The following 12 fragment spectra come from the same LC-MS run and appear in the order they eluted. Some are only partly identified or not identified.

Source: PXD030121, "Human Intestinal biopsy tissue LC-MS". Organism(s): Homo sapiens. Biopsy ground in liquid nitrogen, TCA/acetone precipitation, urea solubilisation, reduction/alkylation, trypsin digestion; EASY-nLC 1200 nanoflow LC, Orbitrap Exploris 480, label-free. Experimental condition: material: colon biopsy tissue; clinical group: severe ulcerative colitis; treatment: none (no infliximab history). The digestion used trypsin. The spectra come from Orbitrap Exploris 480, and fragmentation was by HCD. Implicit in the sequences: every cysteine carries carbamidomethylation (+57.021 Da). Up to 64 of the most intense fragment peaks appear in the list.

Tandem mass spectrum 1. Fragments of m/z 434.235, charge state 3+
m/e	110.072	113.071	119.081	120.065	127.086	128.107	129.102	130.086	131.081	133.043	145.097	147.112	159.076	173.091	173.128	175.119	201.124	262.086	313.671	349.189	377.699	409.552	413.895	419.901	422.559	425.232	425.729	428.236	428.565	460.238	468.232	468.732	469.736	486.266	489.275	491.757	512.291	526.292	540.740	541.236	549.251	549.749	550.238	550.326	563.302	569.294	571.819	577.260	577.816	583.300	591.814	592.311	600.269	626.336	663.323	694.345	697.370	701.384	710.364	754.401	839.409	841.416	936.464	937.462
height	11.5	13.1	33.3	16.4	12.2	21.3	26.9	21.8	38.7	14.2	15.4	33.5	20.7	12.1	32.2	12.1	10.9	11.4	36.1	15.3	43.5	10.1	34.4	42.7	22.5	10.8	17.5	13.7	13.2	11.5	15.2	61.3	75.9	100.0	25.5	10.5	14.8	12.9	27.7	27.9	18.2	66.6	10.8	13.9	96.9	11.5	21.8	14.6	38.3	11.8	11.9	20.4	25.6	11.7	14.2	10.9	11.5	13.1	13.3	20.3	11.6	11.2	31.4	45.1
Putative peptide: GTK[Carbamyl]NRPGSALEK
Certainty: 0.90
Calculated mass: 1299.6895 Da
Identified fragments:
y1	147.11
y7	701.38
y9++	486.27
y10++	571.82
b2	159.08
b6	697.37
b6++	349.19
b7	754.40
b7++	377.70
b8	841.42
y1-H2O	129.10
y1-NH3	130.09
y10-NH3++	563.30
b5-NH3	583.30
b11-NH3++	569.29
a2	131.08
prec-H2O+++	428.24
prec-NH3+++	428.57

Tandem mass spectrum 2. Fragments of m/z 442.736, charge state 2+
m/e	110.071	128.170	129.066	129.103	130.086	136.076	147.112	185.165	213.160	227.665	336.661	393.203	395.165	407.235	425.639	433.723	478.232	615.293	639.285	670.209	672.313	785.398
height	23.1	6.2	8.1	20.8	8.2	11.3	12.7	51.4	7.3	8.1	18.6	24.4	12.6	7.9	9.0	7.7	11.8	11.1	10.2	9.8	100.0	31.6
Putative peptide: VLGHEAMK
Certainty: 0.99
Calculated mass: 883.4586 Da
Identified fragments:
y1	147.11
y4	478.23
y5	615.29
y6	672.31
y6++	336.66
y7	785.40
y7++	393.20
b2	213.16
y1-H2O	129.10
y1-NH3	130.09
a2	185.17
internal GHEA	395.17
imm(H)	110.07

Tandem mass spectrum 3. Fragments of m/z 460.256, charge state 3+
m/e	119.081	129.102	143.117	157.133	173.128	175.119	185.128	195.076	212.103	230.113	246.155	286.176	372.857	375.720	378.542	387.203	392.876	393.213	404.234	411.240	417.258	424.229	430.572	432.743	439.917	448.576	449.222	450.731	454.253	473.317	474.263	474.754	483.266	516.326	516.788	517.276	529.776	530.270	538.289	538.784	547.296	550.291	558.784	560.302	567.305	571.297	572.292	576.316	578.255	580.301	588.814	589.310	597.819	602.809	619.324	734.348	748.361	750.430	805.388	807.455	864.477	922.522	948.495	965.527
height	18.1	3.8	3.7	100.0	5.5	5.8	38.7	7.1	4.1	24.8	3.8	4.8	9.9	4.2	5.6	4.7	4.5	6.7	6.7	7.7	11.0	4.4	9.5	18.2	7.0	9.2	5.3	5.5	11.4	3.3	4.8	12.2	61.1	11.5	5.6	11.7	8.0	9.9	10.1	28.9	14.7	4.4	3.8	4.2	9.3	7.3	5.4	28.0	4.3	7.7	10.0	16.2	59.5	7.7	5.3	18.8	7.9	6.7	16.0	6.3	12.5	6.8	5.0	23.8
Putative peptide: ALTQTGGPHVK[Carbamyl]AR
Certainty: 0.90
Calculated mass: 1377.7477 Da
Identified fragments:
y1	175.12
y2	246.16
y3	417.26
y4	516.33
y6	750.43
y6++	375.72
y7	807.46
y7++	404.23
y8	864.48
y8++	432.74
y9	965.53
y9++	483.27
y10++	547.30
y11++	597.82
b2	185.13
b3	286.18
b11++	567.31
y8-NH3++	424.23
y9-NH3	948.50
y9-H2O++	474.26
y9-NH3++	474.75
y10-H2O++	538.29
y10-NH3++	538.78
y11-H2O++	588.81
y11-NH3++	589.31
a2	157.13
prec-H2O+++	454.25
internal GGP	212.10
internal TQ	230.11

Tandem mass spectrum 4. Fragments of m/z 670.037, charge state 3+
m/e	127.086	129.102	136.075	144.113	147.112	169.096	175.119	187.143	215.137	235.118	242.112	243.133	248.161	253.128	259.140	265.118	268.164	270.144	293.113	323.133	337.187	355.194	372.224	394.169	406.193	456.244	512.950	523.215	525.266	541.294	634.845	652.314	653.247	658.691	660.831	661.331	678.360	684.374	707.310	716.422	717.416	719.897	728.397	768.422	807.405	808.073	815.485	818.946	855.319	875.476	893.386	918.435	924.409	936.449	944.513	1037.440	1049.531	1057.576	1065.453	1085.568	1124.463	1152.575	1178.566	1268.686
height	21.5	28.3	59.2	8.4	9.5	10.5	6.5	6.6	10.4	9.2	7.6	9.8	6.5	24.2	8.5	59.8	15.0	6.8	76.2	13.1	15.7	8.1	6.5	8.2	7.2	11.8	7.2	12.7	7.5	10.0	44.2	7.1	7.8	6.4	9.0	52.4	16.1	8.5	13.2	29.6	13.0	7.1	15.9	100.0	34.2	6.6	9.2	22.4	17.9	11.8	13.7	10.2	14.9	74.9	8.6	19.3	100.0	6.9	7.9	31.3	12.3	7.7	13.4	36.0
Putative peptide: K[Carbamyl]SLTPAVPVESKPDKPSGK
Certainty: 0.40
Identified fragments:
y1	147.11
y7	728.40
y12	1268.69
y12++	634.85
y13++	684.37
y14++	719.90
y15++	768.42
y16++	818.95
y17++	875.48
b2	259.14
b3	372.22
y1-H2O	129.10
b2-NH3	242.11
b3-NH3	355.19
b4-NH3	456.24
a1	144.11
internal PAV	268.16
internal TPA	270.14
internal PDKPS	525.27
internal PVESK	541.29

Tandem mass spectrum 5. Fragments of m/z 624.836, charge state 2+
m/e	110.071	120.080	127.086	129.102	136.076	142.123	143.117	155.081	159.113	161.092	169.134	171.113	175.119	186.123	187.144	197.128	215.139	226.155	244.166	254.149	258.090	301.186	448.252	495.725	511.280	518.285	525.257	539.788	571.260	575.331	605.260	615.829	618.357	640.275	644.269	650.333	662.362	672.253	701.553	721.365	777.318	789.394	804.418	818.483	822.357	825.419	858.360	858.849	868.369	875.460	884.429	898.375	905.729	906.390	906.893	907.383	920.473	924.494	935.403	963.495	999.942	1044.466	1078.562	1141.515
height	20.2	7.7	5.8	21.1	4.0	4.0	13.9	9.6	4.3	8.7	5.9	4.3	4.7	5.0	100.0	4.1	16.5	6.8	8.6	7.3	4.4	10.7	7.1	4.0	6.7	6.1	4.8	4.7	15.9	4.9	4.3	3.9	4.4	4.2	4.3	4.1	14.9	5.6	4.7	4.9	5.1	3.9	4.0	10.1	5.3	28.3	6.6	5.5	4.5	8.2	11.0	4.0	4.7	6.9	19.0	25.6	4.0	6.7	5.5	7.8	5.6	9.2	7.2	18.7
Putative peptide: GIGPVYSSK[Carbamyl]AAR
Certainty: 0.85
Calculated mass: 1247.6622 Da
Identified fragments:
y1	175.12
y5	575.33
y6	662.36
y7	825.42
y8	924.49
y9++	511.28
y10	1078.56
y10++	539.79
b2	171.11
a2	143.12
prec-H2O++	615.83
imm(Y)	136.08

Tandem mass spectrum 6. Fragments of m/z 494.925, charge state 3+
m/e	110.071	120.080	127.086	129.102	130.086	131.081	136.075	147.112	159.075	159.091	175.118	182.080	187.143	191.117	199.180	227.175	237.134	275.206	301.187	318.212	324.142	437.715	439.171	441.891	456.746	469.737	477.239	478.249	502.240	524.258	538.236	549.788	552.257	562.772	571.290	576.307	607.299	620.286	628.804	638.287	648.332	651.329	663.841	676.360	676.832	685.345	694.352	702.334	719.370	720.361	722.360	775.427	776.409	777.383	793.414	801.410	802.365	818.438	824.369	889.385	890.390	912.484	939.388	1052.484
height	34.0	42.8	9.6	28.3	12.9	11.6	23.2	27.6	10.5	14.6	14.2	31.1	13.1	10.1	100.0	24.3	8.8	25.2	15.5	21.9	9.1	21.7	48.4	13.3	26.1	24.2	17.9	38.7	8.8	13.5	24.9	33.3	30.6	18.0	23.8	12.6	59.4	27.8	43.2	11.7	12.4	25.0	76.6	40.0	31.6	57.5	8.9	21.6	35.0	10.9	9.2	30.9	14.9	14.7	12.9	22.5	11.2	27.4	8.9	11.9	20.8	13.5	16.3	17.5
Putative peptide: ILDWHVANTDK[Carbamyl]K
Certainty: 0.80
Identified fragments:
y1	147.11
y2	318.21
y5	648.33
y6	719.37
y7	818.44
y8++	478.25
y9++	571.29
y10++	628.80
y11++	685.35
b2	227.18
y1-H2O	129.10
y1-NH3	130.09
y2-NH3	301.19
y6-NH3	702.33
y7-NH3	801.41
y8-NH3++	469.74
y9-NH3++	562.77
y10-NH3++	620.29
y11-NH3++	676.83
a2	199.18
internal HV	237.13
internal WH	324.14
internal DWH	439.17
internal DWHV	538.24
internal LDWH	552.26
imm(H)	110.07
imm(W)	159.09

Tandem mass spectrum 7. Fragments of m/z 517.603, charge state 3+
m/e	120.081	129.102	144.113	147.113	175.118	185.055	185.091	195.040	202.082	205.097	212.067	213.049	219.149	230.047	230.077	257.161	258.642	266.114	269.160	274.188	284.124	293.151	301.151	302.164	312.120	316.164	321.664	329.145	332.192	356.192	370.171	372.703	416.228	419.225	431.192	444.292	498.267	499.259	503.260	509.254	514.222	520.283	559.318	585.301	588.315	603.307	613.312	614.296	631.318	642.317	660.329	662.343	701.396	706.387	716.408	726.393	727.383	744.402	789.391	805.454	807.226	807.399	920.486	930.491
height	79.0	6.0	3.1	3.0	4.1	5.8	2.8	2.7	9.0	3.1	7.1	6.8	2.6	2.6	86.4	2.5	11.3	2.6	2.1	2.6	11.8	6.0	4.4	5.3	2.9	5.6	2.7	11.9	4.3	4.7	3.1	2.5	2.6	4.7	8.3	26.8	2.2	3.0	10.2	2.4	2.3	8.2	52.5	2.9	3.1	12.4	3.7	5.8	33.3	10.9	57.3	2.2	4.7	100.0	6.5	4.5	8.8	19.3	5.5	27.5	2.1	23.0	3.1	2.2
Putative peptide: SPK[Carbamyl]FQLFGSPSGQK
Certainty: 0.75
Lower-ranked matches: [Carbamyl]-SPKFQLFGSPSGQK (confidence 0.10)
The doubt is over which residue is modified.
Identified fragments (top candidate):
y1	147.11
y3	332.19
y4	419.23
y5++	258.64
y6	603.31
y7	660.33
y8	807.40
y9	920.49
b2	185.09
b3	356.19
b4	503.26
b5	631.32
b5++	316.16
b6	744.40
b6++	372.70
y1-H2O	129.10
y2-H2O	257.16
y5-H2O	498.27
y6-H2O	585.30
y6-H2O++	293.15
y7-H2O	642.32
y7-H2O++	321.66
y8-H2O	789.39
b5-H2O	613.31
b5-NH3	614.30
b6-H2O	726.39
b6-NH3	727.38
a6	716.41
internal FG	205.10
internal PK[Carbamyl]	269.16
internal GSPS	329.15
internal PSGQ	370.17
internal PK[Carbamyl]F	416.23
imm(F)	120.08

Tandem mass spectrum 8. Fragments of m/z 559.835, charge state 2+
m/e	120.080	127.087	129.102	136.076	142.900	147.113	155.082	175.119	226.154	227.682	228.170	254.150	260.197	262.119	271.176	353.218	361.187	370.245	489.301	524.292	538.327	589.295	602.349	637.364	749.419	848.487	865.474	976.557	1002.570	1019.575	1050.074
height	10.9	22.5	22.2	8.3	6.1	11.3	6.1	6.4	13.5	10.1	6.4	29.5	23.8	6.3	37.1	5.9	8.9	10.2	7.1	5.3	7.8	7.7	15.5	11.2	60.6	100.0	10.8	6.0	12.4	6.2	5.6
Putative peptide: VK[Carbamyl]VFNIDLK
Certainty: 0.90
Calculated mass: 1117.6495 Da
Identified fragments:
y1	147.11
y2	260.20
y5	602.35
y6	749.42
y7	848.49
b2	271.18
b3	370.25
y1-H2O	129.10
y8-NH3	1002.57
b2-NH3	254.15
b3-NH3	353.22
internal FN	262.12
internal VFN	361.19
imm(F)	120.08

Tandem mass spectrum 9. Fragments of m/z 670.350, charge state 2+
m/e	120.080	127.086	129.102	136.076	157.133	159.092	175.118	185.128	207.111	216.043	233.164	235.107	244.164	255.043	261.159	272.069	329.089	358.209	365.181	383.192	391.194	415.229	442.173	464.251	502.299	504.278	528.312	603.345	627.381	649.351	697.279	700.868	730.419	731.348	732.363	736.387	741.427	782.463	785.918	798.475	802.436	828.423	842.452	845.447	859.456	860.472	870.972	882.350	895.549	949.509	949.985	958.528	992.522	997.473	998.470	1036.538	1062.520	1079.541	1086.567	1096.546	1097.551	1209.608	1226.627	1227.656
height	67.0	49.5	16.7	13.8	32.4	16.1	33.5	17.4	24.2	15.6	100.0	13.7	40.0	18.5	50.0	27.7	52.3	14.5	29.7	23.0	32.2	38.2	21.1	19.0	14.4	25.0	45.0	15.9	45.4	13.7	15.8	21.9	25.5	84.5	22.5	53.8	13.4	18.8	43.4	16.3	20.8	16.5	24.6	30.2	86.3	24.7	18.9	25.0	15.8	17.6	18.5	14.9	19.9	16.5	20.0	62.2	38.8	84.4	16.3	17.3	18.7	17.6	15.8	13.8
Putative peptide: IFSFDGK[Carbamyl]DVLR
Certainty: 0.90
Calculated mass: 1338.6932 Da
Identified fragments:
y1	175.12
y4	502.30
y6	730.42
y7	845.45
y8	992.52
y9	1079.54
y10	1226.63
b2	261.16
y7-NH3	828.42
y9-NH3	1062.52
y10-NH3	1209.61
a2	233.16
imm(F)	120.08

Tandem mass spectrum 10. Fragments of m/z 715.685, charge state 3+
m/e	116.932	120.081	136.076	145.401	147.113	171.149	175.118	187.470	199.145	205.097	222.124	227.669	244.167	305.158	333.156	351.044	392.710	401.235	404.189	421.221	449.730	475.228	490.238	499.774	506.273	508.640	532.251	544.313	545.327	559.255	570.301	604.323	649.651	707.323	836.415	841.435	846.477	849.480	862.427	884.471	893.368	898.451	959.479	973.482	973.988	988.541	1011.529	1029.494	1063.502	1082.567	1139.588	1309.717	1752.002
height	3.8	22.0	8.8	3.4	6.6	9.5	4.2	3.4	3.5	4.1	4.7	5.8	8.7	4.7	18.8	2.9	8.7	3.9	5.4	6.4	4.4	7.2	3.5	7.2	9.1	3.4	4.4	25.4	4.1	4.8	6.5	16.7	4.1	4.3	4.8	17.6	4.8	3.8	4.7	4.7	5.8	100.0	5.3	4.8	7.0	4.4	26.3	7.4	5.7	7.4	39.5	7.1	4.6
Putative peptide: FGQAATMEGIGAIGGT[Dehydrated]PPAFNR
Certainty: 0.85
Calculated mass: 2144.0473 Da
Identified fragments:
y1	175.12
y5	604.32
y7++	392.71
y8	841.44
y8++	421.22
y9	898.45
y9++	449.73
y10	1011.53
y10++	506.27
y11	1082.57
y12	1139.59
y12++	570.30
y14	1309.72
b2	205.10
b3	333.16
b4	404.19
b5	475.23
b7	707.32
b9	893.37
b11	1063.50
y4-NH3	490.24
y18-H2O++	862.43
b6-NH3	559.26
a3	305.16
imm(F)	120.08

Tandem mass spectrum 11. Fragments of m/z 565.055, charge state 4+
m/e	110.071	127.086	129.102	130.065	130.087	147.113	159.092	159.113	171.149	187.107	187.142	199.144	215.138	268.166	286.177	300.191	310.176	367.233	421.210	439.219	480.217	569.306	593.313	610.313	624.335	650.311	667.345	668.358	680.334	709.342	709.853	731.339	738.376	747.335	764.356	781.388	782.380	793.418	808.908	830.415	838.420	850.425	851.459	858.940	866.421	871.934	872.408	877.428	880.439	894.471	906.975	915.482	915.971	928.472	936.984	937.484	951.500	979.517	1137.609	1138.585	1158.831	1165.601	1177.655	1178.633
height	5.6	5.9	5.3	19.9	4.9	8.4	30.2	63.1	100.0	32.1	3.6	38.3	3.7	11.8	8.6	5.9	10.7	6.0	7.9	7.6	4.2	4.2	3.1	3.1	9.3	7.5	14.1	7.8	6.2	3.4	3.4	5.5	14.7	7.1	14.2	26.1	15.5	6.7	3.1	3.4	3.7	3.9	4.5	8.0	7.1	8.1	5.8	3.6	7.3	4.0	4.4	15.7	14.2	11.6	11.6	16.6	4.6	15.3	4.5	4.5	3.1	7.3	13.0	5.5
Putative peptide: VVSVLTVVHQDWLNGK[Carbamyl]EYK
Certainty: 0.90
Calculated mass: 2256.1903 Da
Identified fragments:
y1	147.11
y2	310.18
y3	439.22
y4	610.31
y5	667.35
y6	781.39
y7	894.47
y14++	880.44
y15++	936.98
b2	199.14
b3	286.18
b11	1177.66
y1-H2O	129.10
y1-NH3	130.09
y3-H2O	421.21
y5-NH3	650.31
y6-NH3	764.36
y7-NH3	877.43
y14-NH3++	871.93
y15-NH3++	928.47
b3-H2O	268.17
b4-H2O	367.23
a2	171.15
internal VS-CO	159.11
internal VS	187.11
internal LT	215.14
internal SVL	300.19
internal VHQD	480.22
imm(H)	110.07
imm(W)	159.09
y15++ isotope	937.48

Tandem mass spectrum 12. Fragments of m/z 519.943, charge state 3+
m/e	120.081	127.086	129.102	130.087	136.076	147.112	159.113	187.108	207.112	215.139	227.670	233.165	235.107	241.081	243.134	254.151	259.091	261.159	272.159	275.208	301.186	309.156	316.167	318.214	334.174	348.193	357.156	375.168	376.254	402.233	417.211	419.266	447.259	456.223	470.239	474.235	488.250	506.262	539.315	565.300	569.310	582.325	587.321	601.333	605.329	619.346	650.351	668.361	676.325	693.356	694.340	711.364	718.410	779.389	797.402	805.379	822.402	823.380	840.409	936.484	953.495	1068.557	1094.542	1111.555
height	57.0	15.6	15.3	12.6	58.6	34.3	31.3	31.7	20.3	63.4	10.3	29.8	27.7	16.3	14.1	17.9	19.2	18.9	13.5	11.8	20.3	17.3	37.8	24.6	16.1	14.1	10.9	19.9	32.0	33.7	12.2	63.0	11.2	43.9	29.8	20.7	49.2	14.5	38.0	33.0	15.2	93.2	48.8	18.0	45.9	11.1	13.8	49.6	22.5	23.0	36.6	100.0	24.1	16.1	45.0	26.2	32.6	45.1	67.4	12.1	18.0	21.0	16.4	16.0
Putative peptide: VSFLSALEEYTK[Carbamyl]K
Certainty: 0.90
Calculated mass: 1556.8086 Da
Identified fragments:
y1	147.11
y2	318.21
y3	419.27
y4	582.33
y5	711.36
y6	840.41
y7	953.50
y9	1111.56
b2	187.11
b3	334.17
b4	447.26
b6	605.33
b7	718.41
y1-H2O	129.10
y1-NH3	130.09
y2-NH3	301.19
y3-NH3	402.23
y4-NH3	565.30
y5-H2O	693.36
y5-NH3	694.34
y6-H2O	822.40
y6-NH3	823.38
y9-NH3	1094.54
b3-H2O	316.17
b6-H2O	587.32
a2	159.11
internal SF-CO	207.11
internal LE-CO	215.14
internal FL-CO	233.17
internal SF	235.11
internal EE-H2O	241.08
internal LE	243.13
internal LSA-H2O	254.15
internal EE	259.09
internal FL	261.16
internal LSA	272.16
internal SFL	348.19
imm(F)	120.08
imm(Y)	136.08